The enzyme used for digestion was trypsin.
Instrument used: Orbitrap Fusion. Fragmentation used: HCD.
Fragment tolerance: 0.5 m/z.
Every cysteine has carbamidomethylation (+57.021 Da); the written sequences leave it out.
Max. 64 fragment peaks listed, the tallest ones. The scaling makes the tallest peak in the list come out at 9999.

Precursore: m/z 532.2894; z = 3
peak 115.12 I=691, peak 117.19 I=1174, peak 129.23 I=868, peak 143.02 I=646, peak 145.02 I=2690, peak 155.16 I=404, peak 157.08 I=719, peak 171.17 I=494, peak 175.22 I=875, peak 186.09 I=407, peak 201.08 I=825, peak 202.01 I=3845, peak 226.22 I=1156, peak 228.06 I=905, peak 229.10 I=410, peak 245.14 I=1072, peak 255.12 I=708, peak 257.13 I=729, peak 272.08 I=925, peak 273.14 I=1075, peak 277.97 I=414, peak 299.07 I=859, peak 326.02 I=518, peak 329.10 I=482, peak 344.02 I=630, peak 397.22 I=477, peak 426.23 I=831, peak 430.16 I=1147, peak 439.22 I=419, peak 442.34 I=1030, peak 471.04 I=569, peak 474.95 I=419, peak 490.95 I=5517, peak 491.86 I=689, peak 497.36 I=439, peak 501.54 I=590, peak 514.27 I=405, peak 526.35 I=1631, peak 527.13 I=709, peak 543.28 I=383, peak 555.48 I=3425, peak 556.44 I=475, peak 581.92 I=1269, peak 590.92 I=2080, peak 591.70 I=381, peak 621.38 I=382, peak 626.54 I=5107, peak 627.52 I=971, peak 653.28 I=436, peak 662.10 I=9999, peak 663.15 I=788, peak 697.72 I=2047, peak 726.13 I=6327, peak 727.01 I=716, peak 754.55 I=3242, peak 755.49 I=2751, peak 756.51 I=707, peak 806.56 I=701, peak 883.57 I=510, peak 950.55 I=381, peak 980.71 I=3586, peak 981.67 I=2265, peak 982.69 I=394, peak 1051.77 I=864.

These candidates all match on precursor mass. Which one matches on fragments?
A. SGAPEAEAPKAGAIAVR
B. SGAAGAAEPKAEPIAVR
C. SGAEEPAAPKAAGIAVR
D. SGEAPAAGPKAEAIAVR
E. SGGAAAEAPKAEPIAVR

The answer is E.

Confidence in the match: firm, 99%
Matched peaks: 117.19 = a2, 145.02 = b2, 157.08 = y1-18, 175.22 = y1, 202.01 = b3, 245.14 = a4, 255.12 = b4-18, 257.13 = y2-17, 273.14 = b4, 344.02 = b5, 397.22 = b6-18, 442.34 = y8(2+), 490.95 = y9(2+), 555.48 = y5, 556.44 = y5 13C, 581.92 = y11-18(2+), 590.92 = y11(2+), 626.54 = y12(2+), 662.10 = y13(2+), 697.72 = y14(2+), 726.13 = y15(2+), 754.55 = y16(2+), 883.57 = y8, 980.71 = y9, 981.67 = y9 13C, 1051.77 = y10